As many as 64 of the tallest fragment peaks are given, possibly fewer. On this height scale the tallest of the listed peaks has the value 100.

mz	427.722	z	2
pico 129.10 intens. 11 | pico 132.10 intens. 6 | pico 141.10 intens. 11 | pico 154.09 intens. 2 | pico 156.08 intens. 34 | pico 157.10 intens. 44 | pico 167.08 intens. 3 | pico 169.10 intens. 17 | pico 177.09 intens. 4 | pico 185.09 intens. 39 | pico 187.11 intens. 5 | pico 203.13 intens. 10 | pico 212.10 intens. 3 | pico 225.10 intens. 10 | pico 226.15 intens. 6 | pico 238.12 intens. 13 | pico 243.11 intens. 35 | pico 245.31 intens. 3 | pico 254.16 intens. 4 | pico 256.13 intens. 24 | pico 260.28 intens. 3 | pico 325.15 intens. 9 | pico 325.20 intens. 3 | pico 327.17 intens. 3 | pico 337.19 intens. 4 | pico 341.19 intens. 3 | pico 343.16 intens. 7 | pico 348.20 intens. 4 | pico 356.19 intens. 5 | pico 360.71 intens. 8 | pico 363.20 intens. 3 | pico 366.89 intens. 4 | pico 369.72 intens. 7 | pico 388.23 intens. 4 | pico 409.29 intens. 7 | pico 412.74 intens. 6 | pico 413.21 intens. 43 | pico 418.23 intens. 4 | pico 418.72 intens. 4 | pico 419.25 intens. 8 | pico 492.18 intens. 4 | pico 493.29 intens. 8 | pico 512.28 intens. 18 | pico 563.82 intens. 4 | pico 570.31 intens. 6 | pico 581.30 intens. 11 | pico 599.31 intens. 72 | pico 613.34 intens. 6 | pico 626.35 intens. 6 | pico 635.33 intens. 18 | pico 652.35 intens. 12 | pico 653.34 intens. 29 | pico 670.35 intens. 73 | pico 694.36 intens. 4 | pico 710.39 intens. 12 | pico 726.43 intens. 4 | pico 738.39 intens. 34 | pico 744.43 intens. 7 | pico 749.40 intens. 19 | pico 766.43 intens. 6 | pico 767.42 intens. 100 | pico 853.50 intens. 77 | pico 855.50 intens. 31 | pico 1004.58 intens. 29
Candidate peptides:
1) SPASVGLSH (near certain, 99%)
Monoisotopic mass: 853.4294 Da
Backbone bonds with an ion: 7 of 8
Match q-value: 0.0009
Neutral mass: 853.429 Da
Peak labels: 670.35 is y7 | 599.31 is y6 | 157.10 is a2 | 413.21 is y4 | 185.09 is b2 | 243.11 is y2 | 156.08 is y1 | 256.13 is b3 | 749.40 is y8-H2O | 512.28 is y5 | 169.10 is int PA | 238.12 is b3-H2O | 652.35 is y7-H2O | 141.10 is int PA-CO | 581.30 is y6-H2O | 225.10 is y2-H2O | 325.15 is b4-H2O | 343.16 is b4 | 356.19 is y3 | 187.11 is int SV | 418.72 is precursor-H2O^2 | 167.08 is b2-H2O

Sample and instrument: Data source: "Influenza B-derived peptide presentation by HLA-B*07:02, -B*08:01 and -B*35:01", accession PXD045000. Taxon: Homo sapiens. Sample conditions: strain: C1R.B*07:02; material: B-lymphoblastoid cells; genotype: transfected with HLA-B*07:02; treatment: uninfected; extract: HLA class I peptides immunopurified with W6/32 antibody; fraction: pool 6. Protease: none. The data come from Q Exactive.